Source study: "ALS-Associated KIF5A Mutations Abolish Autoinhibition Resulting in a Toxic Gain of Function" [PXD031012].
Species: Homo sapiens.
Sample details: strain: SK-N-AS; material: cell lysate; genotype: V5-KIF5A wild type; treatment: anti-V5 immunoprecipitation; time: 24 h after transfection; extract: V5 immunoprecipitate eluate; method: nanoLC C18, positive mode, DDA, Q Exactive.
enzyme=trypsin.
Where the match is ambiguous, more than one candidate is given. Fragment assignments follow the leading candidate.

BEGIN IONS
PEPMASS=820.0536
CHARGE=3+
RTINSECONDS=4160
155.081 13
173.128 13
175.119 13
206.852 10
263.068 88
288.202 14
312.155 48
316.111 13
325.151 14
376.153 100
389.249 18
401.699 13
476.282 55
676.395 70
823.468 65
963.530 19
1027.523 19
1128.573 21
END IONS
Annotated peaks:
175.12 → y1
288.20 → y2
389.25 → y3
476.28 → y4
676.40 → y6
823.47 → y7
1027.52 → y9
1128.57 → y10
263.07 → b2
376.15 → b3
963.53 → y9-CH4SO
312.16 → b3-CH4SO
155.08 → PG internal
316.11 → ADE internal
Possible identities:
* M[Oxidation]DLPGVSIADEGETGM[Oxidation]FSLSTIR [strong]
Modified residues: oxidation on M1 and oxidation on M16
Error: -0.6 ppm
Share of listed intensity explained: 92%
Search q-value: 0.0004
From protein: pre-rRNA 2'-O-ribose RNA methyltransferase FTSJ3 (FTSJ3, Q8IY81)
Residues the ladder does not order: M1-D2, P4-E13, G15-M16, S18-L19